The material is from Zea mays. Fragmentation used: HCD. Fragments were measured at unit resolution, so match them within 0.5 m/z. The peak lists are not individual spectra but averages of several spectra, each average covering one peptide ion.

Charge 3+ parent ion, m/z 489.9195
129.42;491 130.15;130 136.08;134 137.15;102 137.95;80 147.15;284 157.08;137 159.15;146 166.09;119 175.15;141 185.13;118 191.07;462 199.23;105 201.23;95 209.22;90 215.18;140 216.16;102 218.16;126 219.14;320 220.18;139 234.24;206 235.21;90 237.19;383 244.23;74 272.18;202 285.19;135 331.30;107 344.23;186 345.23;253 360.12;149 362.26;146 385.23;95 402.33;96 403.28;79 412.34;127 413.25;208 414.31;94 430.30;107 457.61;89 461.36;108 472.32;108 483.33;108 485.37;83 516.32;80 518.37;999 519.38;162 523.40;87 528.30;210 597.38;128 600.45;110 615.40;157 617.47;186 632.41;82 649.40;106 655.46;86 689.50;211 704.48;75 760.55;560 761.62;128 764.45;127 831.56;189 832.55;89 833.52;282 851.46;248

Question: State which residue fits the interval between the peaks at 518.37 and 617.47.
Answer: The gap amounts to 99.10; the matching residue is valine (V) at residue mass 99.07.

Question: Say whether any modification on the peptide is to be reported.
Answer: The answer is no.

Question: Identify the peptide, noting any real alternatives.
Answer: VHPSLDDSVGVQSK (confident, 99%)

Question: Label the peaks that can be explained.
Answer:
130.15 → y1-NH3
147.15 → y1
209.22 → a2
219.14 → b2-H2O
234.24 → y2
237.19 → b2
345.23 → y3-NH3
362.26 → y3
461.36 → y4
516.32 → b5-H2O
518.37 → y5
519.38 → y5 isotope
617.47 → y6
649.40 → b6
704.48 → y7
764.45 → b7
851.46 → b8